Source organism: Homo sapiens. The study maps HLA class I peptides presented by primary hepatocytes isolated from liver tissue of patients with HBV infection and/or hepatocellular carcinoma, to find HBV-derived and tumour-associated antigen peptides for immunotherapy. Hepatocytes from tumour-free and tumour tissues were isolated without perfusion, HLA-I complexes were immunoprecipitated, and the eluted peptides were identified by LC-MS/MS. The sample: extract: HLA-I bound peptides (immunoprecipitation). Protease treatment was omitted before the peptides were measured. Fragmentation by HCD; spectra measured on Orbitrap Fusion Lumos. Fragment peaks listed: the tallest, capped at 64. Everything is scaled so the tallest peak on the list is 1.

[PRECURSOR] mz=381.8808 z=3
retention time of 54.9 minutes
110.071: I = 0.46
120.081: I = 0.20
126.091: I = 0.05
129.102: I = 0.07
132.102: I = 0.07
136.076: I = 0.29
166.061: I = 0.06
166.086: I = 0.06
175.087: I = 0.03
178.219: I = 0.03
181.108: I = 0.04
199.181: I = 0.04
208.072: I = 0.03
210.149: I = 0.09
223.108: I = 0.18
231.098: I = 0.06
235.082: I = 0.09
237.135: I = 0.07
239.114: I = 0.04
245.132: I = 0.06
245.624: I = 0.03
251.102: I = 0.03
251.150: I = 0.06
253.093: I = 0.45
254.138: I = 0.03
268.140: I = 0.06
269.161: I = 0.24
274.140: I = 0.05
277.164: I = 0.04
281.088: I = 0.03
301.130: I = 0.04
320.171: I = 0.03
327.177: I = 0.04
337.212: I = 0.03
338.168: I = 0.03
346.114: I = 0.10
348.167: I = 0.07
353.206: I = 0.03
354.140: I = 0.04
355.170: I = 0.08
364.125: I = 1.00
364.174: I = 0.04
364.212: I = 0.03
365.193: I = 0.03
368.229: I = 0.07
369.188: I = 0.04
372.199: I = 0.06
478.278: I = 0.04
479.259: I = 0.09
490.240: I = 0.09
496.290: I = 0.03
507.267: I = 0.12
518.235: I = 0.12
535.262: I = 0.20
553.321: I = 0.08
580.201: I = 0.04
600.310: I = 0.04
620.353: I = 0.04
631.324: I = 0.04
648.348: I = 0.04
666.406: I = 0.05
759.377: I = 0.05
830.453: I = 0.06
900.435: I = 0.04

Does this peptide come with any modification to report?
No, there is none to report.

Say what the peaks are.
110.071  Imm-H
132.102  y1
136.076  Imm-Y
251.150  y2-H2O
269.161  y2
355.170  b3-NH3
365.193  QVH internal
368.229  y3
372.199  b3
478.278  y4-H2O
479.259  y4-NH3
496.290  y4
507.267  a4
518.235  b4-NH3
535.262  b4
620.353  a5
631.324  b5-NH3
648.348  b5
759.377  b6-NH3

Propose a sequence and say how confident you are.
{"QRSYLQVHL": 0.99}

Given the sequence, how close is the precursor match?
Against the calculated m/z of 381.8805, the error is +0.8 ppm.

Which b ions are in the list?
b3, b4 and b5.